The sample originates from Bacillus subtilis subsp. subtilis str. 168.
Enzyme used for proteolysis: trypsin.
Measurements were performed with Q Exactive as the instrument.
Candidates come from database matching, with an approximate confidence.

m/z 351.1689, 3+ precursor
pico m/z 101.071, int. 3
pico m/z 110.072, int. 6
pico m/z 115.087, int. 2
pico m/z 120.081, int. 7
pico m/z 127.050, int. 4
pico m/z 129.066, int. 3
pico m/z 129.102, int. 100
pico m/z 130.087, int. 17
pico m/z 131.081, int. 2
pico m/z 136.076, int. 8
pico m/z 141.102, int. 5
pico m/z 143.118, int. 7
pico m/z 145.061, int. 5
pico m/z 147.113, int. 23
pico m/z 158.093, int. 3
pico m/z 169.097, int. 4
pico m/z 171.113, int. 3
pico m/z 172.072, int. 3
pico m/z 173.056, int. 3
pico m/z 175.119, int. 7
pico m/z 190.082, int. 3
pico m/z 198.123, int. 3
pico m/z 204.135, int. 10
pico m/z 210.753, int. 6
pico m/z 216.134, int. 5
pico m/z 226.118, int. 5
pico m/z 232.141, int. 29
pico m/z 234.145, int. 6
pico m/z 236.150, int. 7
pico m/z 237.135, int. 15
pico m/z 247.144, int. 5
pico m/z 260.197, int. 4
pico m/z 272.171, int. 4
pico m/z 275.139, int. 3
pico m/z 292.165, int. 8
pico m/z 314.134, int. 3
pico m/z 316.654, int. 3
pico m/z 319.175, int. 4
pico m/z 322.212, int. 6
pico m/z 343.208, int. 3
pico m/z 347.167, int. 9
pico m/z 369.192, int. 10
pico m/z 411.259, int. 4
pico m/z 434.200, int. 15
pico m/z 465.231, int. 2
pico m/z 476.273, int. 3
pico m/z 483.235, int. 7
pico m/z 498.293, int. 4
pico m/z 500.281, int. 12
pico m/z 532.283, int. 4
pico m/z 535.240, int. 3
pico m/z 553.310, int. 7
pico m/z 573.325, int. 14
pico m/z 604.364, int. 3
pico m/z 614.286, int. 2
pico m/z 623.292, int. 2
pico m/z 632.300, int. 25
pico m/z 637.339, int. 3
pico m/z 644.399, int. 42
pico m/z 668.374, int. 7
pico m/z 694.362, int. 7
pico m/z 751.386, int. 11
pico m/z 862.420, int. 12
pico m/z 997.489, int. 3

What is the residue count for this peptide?
Residues: 11.

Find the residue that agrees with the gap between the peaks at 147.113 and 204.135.
The gap amounts to 57.022; the matching residue is glycine (G) at residue mass 57.021.

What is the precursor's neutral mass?
1050.485 Da = 3 × (m/z − 1.00728).

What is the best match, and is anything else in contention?
DGQGGGYRGGK
Confidence: very high, 99%

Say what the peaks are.
y1+ (147.11) | y2+ (204.14) | y3++ (131.08) | y6+ (637.34) | y6++ (319.18) | y7+ (694.36) | y8+ (751.39) | b2+ (173.06) | y1-H2O+ (129.10) | y1-NH3+ (130.09) | y9-NH3+ (862.42) | a2+ (145.06) | immonium Q (101.07) | immonium Y (136.08)

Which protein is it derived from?
DEAD-box ATP-dependent RNA helicase CshA (cshA, P96614), residues 455 to 465.